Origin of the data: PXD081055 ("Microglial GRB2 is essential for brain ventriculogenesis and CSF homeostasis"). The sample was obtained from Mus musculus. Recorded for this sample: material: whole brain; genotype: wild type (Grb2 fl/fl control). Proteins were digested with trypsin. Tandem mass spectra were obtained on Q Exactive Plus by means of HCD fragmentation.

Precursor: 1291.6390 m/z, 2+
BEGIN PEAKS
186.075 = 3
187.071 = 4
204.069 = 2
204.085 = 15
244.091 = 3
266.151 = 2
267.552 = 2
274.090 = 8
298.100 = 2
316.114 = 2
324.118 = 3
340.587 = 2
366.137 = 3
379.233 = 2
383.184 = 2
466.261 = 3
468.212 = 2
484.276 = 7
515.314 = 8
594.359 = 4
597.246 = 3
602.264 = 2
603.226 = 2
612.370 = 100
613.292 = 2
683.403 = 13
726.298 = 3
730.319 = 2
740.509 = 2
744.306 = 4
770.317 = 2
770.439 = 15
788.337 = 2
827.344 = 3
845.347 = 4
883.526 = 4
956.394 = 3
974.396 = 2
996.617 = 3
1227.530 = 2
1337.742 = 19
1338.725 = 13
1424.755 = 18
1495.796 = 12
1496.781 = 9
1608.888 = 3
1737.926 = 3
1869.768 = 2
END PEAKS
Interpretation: ELGEGEETELASPEDLLSAPPALSK
Posterior probability: 0.99
Modifications: none; Molecular formula: C111H180N26O44; Calculated mass: 2581.2647 Da; Precursor error: -0.5 ppm; Intensity explained: 74%; Backbone bonds with an ion: 12 of 24; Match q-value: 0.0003; Protein match: Reticulophagy regulator 2 (Retreg2, Q6NS82); Position in protein: 351-375; Measured neutral mass: 2581.263 Da; Order not fixed by the main ion series: E1-E7, P13-D15, P21-K25
Identified fragments:
int. GE 187.071
int. GEG 244.091
int. APP 266.151
int. EGE-H2O 298.100
int. EGE 316.114
int. PPAL 379.233
b5-H2O 468.212
y5 515.314
y6-H2O 594.359
b6-H2O 597.246
y6 612.370
y7 683.403
b7-H2O 726.298
b7 744.306
y8 770.439
b8-H2O 827.344
b8 845.347
y9 883.526
b9-H2O 956.394
b9 974.396
y10 996.617
b12-H2O 1227.530
y13 1337.742
y14 1424.755
y15 1495.796
y16 1608.888
y17 1737.926